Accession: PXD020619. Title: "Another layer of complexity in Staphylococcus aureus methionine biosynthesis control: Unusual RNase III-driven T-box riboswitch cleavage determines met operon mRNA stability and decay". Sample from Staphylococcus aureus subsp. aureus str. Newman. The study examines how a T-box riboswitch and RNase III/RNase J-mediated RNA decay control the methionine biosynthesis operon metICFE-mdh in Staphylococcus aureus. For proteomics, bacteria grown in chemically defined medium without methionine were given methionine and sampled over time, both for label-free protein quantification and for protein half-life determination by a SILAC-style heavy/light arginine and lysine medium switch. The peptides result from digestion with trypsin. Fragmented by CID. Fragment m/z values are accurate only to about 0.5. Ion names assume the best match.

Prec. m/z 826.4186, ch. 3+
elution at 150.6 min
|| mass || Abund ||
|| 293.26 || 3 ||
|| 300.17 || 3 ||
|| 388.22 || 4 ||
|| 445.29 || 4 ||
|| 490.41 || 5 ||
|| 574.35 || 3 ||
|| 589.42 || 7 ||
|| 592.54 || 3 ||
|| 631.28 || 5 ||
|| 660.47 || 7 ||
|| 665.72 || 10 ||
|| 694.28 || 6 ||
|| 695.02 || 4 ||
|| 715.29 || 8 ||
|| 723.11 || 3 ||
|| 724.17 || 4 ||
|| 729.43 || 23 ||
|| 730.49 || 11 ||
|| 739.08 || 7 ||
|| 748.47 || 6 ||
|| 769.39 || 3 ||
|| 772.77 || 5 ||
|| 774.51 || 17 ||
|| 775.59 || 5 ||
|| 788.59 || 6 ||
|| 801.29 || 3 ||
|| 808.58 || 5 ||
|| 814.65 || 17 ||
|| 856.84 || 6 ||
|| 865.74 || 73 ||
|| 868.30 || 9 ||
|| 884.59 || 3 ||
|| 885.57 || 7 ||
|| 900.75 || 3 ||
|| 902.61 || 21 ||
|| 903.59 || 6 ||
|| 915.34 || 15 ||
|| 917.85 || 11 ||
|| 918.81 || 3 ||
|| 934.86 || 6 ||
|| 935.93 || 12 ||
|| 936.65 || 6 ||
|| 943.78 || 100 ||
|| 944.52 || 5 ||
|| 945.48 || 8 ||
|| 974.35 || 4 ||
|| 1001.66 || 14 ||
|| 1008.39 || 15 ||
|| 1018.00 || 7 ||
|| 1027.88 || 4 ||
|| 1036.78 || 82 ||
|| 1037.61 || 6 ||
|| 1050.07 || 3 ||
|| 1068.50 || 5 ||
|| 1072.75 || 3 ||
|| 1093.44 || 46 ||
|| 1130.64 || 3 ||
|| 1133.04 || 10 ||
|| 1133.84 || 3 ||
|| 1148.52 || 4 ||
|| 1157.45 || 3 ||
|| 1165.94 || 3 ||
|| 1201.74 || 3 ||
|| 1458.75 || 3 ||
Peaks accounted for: 490.41 (y4); 589.42 (y5); 660.47 (y6); 774.51 (y7); 902.61 (y8); 1001.66 (y9); 1072.75 (y10); 1201.74 (y11); 665.72 (y12^2+); 715.29 (y13^2+); 865.74 (y16^2+); 915.34 (y17^2+); 943.78 (y18^2+); 1008.39 (y19^2+); 1036.78 (y20^2+); 1093.44 (y21^2+); 729.43 (y21^3+); 293.26 (b2); 748.47 (b7); 1148.52 (b11); 739.08 (b14^2+); 788.59 (b15^2+); 884.59 (y8-18); 885.57 (y8-17); 388.22 (b3-18); 445.29 (b4-18); 574.35 (b5-18); 631.28 (b6-18); 1130.64 (b11-18); 1458.75 (b14-18); 935.93 (b18-18^2+); 1050.07 (b20-18^2+); 775.59 (y7 M+1); 903.59 (y8 M+1)
What it could be:
1) EYLGEGVADDVKEAVQNAVETLK | confident
PTMs: none
Chemical formula: C107H173N27O40
Calculated monoisotopic mass: 2476.2333 Da
Precursor mass error: +0.3 ppm
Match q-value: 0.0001
Protein match: Glutamyl-tRNA(Gln) amidotransferase subunit A (gatA, A6QIC8)
Organism: Staphylococcus aureus
Precursor neutral mass: 2476.234 Da
Order not fixed by the main ion series: E1-Y2, A8-D10, E20-K23